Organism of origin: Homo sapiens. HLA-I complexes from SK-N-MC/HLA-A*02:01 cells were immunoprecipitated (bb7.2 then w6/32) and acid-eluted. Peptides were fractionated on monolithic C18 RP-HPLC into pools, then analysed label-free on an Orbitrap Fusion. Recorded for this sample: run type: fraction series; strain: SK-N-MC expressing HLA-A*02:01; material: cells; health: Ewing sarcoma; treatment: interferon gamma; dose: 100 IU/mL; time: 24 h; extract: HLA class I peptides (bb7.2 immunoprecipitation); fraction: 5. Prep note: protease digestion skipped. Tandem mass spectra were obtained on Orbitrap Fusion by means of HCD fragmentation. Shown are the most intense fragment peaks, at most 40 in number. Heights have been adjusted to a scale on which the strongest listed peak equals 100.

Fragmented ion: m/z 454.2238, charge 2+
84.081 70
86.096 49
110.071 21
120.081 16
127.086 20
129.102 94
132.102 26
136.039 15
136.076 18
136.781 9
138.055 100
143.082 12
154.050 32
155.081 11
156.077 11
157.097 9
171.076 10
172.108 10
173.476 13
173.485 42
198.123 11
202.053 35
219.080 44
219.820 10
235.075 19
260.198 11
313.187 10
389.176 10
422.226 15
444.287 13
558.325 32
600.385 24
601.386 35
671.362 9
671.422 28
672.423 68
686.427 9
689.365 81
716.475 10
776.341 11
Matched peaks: 84.081: immonium K-NH3, 86.096: immonium L/I, 132.102: y1, 155.081: b2-CH4SO, 219.080: b2, 260.198: y2, 313.187: internal-PSK, 422.226: precursor-CH4SO^2, 444.287: y4, 558.325: y6, 671.362: y7-H2O, 689.365: y7, 776.341: b8
Matches: {"AM[Oxidation]MGGPSKL": "secure"}
Molecular formula: C37H66N10O12S2 | Intensity explained: 36% | Bond coverage: 5 of 8 | From protein: Proteasome activator complex subunit 4 (PSME4, Q14997) | Position in protein: 317-325 | Protein's organism: Homo sapiens | Order not fixed by the main ion series: A1-M2, P6-S7